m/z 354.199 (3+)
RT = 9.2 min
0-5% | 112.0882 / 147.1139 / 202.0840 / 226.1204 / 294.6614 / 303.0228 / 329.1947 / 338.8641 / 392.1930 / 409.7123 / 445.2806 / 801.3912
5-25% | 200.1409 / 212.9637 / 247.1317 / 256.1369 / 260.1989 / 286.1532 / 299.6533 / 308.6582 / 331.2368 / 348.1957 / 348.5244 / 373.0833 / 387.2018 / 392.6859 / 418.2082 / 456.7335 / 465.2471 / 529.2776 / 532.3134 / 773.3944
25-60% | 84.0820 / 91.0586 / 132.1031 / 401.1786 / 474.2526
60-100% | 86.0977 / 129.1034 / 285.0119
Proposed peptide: REDKSNAKL (confidence 99%)
Molecular formula: C43H77N15O16 | Calculated mass: 1059.5673 Da | Intensity explained: 52% | Bonds covered: 7 of 8 | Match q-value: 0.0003
Fragment matches:
imm(L/I)	86.0977
imm(K-NH3)	84.0820
y1	132.1031
b3	401.1786
b8++	465.2471
p-NH3+++	348.5244
b2	286.1532
b5-H2O++	299.6533
b4	529.2776
int. AK	200.1409
p-H2O+++	348.1957
y2	260.1989
b4-H2O++	256.1369
b7-NH3++	392.6859
b8-NH3++	456.7335
y5	532.3134
a7	773.3944
y3	331.2368
b5++	308.6582
b7-H2O++	392.1930
int. SN	202.0840
b7	801.3912
imm(R-NH3)	112.0882
y4	445.2806

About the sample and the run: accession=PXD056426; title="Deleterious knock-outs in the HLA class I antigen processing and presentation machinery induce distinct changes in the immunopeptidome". organism=Homo sapiens. The sample: strain: HAP1; material: cultured cells; extract: HLA class I immunopeptides (W6/32 immunoprecipitation). Enzyme: none (no digestion step). MS/MS on Q Exactive HF, fragmentation by HCD.